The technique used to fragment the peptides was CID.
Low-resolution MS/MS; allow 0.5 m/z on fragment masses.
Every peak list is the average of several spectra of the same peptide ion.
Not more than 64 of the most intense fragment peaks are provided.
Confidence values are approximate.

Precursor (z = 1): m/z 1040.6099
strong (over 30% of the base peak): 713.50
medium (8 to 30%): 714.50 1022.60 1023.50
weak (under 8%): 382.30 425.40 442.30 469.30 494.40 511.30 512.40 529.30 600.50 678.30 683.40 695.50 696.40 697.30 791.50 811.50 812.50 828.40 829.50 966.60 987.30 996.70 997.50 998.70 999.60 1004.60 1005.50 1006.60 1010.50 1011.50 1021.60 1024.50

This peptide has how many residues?
Residues: 10.

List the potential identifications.
1) VLDLASPIGR: 99%

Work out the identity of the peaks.
529.30 y5, 713.50 y7, 1022.60 prec-H2O, 714.50 y7 iso1

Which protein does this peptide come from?
Transcription termination factor Rho (rho, P0AG30), residues 161 to 170.